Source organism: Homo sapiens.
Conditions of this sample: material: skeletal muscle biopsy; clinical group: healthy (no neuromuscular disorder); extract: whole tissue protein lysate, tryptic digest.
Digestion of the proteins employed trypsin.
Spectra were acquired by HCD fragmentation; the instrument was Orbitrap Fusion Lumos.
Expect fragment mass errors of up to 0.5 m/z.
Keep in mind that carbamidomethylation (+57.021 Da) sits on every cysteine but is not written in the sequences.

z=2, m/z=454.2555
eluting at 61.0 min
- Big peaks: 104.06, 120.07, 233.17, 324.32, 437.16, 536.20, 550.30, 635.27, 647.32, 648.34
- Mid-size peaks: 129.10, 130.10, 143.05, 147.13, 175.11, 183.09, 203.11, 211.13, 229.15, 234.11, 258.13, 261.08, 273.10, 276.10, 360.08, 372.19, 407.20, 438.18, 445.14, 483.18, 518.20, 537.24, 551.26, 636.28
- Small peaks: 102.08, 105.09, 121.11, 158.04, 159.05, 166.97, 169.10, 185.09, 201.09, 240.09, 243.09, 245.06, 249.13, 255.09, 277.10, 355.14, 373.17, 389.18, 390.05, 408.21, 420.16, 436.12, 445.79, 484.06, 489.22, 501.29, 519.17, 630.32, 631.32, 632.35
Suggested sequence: SGKVFQNK, very likely, 95%
Elemental formula: C40H66N12O12
Precursor error: +4.5 ppm
Share of listed intensity explained: 49%
Backbone bonds with an ion: 5 of 7
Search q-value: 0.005
Measured neutral mass: 906.496 Da
Peak assignments: 120.07 (F immonium), 129.10 (y1-H2O), 147.13 (y1), 243.09 (y2-H2O), 245.06 (a3), 255.09 (b3-H2O), 261.08 (y2), 273.10 (b3), 324.32 (b6 2+), 355.14 (b4-NH3), 372.19 (b4), 389.18 (y3), 445.14 (precursor-H2O 2+), 501.29 (b5-H2O), 536.20 (y4), 537.24 (y4 isotope), 630.32 (b6-NH3), 635.27 (y5), 636.28 (y5 isotope), 647.32 (b6), 648.34 (b6 isotope)